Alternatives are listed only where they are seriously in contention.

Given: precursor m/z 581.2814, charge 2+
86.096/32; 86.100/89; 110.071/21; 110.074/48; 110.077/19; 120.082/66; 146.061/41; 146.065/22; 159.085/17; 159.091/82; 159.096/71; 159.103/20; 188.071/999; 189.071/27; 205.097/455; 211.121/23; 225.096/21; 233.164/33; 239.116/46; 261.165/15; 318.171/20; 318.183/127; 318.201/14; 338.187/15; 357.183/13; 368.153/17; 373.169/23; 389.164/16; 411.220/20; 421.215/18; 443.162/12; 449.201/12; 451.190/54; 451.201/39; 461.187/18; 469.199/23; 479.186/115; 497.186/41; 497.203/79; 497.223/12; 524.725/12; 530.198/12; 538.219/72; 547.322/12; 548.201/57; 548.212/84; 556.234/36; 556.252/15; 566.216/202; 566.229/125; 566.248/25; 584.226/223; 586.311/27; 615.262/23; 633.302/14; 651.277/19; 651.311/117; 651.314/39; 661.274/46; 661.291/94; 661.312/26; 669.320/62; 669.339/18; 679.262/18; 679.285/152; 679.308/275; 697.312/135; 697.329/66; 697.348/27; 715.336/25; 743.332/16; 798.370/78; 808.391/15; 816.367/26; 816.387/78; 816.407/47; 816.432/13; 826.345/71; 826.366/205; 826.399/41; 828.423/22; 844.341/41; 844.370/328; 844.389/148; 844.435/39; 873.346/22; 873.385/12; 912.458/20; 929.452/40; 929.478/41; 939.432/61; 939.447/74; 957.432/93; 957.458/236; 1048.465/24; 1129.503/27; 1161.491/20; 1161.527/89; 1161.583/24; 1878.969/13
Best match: EETHSIFLW
Confidence: 99%
Also possible: none close
Modifications: none; Calculated monoisotopic mass: 1160.5502 Da; Precursor error: -1.7 ppm; Intensity explained: 40%; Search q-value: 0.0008; Organism: Homo sapiens
What each peak is: 205.097 (y1 +W); 318.183 (y2 +L); 497.203 (b4); 584.226 (b5 +S); 697.312 (b6 +I); 844.389 (b7 +F); 957.458 (b8 +L); 479.186 (b4-H2O); 566.216 (b5-H2O); 679.308 (b6-H2O); 826.366 (b7-H2O); 939.447 (b8-H2O); 556.234 (a5); 669.320 (a6); 816.387 (a7); 929.478 (a8); 368.153 (internal ETH); 86.096 (immonium L/I); 110.071 (immonium H); 120.082 (immonium F); 159.091 (immonium W)

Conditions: The sample was sourced from Homo sapiens. Recorded for this sample: strain: LCL 721.220; material: B-lymphoblast cell line; genotype: HLA-B*44:02 with tapasin; extract: MHC class I immunoaffinity purified peptides, acid eluted; fraction: 8. The spectra come from peptides that were not subjected to protease digestion. Mass spectrometer used: TripleTOF 5600.